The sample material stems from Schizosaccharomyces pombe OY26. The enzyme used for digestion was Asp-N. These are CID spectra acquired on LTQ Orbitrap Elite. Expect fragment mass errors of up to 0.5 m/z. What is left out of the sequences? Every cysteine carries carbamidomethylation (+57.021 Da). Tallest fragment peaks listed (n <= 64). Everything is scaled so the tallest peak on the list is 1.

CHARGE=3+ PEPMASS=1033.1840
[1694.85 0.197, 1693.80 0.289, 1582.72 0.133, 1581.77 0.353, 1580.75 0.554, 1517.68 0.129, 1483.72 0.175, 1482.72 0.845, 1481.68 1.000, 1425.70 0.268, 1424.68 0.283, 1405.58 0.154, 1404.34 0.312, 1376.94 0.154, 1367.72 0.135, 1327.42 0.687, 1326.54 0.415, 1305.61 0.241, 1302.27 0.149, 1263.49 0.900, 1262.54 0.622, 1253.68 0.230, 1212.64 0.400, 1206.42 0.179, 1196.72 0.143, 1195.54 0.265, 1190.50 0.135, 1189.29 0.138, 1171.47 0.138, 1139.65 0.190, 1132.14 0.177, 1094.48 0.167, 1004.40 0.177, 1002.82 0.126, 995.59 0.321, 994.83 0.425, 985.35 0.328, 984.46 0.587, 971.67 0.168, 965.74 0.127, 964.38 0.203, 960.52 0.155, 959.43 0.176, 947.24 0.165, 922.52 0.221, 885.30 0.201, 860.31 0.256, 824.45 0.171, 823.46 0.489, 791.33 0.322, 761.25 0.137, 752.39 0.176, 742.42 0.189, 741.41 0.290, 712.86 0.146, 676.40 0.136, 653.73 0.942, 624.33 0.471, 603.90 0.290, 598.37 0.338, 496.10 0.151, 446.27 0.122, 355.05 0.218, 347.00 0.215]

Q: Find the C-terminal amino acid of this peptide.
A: E (glutamate).

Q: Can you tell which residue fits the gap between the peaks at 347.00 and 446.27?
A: The gap comes to 99.27. The residue that fits is valine (V), residue mass 99.07.

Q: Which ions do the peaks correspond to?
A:
496.10  y4
624.33  y5 +K
752.39  y6 +K
823.46  y7 +A
922.52  y8 +V
1094.48  y10 +AT
1195.54  y11 +T
1367.72  y13 +GD
1424.68  y14 +G
712.86  y14^2
1481.68  y15 +G
741.41  y15^2
1580.75  y16 +V
791.33  y16^2
1693.80  y17 +I
1132.14  y23^2
1262.54  y25^2 +TC
1326.54  y26^2 +K
347.00  b3 +DAC
446.27  b4 +V
964.38  b8
1206.42  b11 +AGN
603.90  b11^2
1305.61  b12 +V
653.73  b12^2
1404.34  b13 +V
1517.68  b14 +I
1002.82  b20^2
984.46  b29^3
1253.68  y25-H2O^2
1189.29  b11-NH3
598.37  y18^3 or y11^2
824.45  y7 isotope
1196.72  y11 isotope
1425.70  y14 isotope
1482.72  y15 isotope
1581.77  y16 isotope
1694.85  y17 isotope

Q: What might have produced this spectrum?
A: DACVKTCEAGNVVIVGGGDTATVAKKYGKE 0.99

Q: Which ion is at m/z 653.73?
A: The ion b12^2 accounts for m/z 653.73: the first 12 residues (DACVKTCEAGNV), charge 2+.

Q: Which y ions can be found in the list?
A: y4, y5, y6, y7, y8, y10, y11, y13, y14, y15, y16, y17, y23, y25 and y26.

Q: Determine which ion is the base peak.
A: At m/z 1481.68: y15, corresponding to the last 15 residues (GGGDTATVAKKYGKE), charge 1+.

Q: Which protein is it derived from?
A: Phosphoglycerate kinase (pgk1, O60101), residues 354 to 383.